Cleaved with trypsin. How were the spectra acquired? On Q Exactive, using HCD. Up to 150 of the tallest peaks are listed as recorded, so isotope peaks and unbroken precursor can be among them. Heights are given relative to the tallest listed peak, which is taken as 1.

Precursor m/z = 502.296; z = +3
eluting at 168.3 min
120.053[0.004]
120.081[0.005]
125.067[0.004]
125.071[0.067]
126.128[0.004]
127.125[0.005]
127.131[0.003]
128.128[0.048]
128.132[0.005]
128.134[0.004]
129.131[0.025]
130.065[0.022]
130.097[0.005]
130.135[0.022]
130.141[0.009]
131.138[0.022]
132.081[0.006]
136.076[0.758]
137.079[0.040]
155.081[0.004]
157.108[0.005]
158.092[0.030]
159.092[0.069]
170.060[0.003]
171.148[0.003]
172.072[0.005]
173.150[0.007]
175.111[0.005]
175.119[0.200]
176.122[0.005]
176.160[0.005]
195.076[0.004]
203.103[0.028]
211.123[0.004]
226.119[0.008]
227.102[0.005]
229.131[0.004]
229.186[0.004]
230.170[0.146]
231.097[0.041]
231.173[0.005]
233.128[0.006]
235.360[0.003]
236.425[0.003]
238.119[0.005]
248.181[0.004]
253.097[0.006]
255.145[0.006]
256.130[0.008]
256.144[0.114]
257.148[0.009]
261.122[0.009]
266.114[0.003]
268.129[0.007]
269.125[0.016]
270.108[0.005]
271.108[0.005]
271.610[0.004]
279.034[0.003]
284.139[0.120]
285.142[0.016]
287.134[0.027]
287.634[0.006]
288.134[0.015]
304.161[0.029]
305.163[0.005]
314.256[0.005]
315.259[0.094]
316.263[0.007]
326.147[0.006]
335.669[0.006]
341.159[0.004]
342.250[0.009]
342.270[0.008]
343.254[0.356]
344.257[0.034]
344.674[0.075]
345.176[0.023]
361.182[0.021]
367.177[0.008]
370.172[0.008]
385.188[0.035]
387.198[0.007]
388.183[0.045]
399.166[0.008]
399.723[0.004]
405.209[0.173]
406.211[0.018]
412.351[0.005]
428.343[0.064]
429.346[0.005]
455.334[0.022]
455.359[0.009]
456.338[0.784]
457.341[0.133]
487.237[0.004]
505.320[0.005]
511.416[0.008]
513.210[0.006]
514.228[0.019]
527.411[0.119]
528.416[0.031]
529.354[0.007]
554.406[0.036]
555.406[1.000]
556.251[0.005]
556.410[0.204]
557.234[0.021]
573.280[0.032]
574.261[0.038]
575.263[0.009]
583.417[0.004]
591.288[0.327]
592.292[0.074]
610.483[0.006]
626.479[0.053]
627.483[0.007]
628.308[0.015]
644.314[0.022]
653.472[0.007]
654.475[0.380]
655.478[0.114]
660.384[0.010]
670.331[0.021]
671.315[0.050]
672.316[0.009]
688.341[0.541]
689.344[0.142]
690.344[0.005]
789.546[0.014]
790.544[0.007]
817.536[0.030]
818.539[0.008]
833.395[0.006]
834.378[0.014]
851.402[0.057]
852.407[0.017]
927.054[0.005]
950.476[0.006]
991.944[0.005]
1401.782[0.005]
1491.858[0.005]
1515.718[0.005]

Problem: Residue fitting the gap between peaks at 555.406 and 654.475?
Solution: A residue mass of 99.068, that of valine (V), matches the observed gap of 99.069.

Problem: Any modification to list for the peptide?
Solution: Yes, a TMT 6/10/11-plex tag on the N-terminus and deamidation on Q9.

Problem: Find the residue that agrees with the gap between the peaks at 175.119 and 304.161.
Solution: The gap is 129.042, which matches glutamine (Q) with deamidation, residue mass 129.043.

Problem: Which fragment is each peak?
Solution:
reporter ion	126.128
reporter ion	127.125
reporter ion	127.131
reporter ion	128.128
reporter ion	128.132
reporter ion	128.134
reporter ion	129.131
reporter ion	130.135
reporter ion	130.141
reporter ion	131.138
immonium Y	136.076
immonium Y 13C	137.079
y1-H2O	157.108
y1-NH3	158.092
immonium W	159.092
y1	175.119
y1 13C	176.122
internal-TQ[+0.9840]-CO	203.103
tag ion	230.170
internal-TQ[+0.9840]	231.097
tag ion 13C	231.173
internal-YP-CO	233.128
internal-PW-CO	256.144
internal-PW-CO 13C	257.148
internal-YP	261.122
internal-PW	284.139
internal-PW 13C	285.142
y2-NH3	287.134
internal-WT	288.134
y2	304.161
y2 13C	305.163
a1	315.259
a1 13C	316.263
y5-H2O²⁺	335.669
b1	343.254
b1 13C	344.257
y5²⁺	344.674
y5²⁺ 13C	345.176
internal-PWT-H2O	367.177
internal-PWT	385.188
y3-H2O	387.198
y3-NH3	388.183
y3	405.209
y3 13C	406.211
a2	428.343
a2 13C	429.346
b2	456.338
b2 13C	457.341
internal-PWTQ[+0.9840]	514.228
a3	527.411
a3 13C	528.416
b3	555.406
b3 13C	556.410
y4-H2O	573.280
y4-NH3	574.261
y4-NH3 13C	575.263
y4	591.288
y4 13C	592.292
a4	626.479
a4 13C	627.483
b4	654.475
b4 13C	655.478
y5-H2O	670.331
y5-NH3	671.315
y5-NH3 13C	672.316
y5	688.341
y5 13C	689.344
y5 13C2	690.344
a5	789.546
a5 13C	790.544
b5	817.536
b5 13C	818.539
y6-H2O	833.395
y6-NH3	834.378
y6	851.402
y6 13C	852.407
y7	950.476

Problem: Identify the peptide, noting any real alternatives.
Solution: [+229.1629]-LLVVYPWTQ[+0.9840]R
Confidence: almost certain
Next best: none close

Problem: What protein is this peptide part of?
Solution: Hemoglobin subunit delta (HBD, P02042), residues 32 to 41; number of other genes with the same peptide: 6.

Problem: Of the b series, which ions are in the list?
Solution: b1, b2, b3, b4 and b5.

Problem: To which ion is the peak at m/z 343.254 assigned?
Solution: The ion observed at m/z 343.254 is b1. It represents the first residue (L), charge 1+.

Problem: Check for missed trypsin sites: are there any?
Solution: The peptide contains none.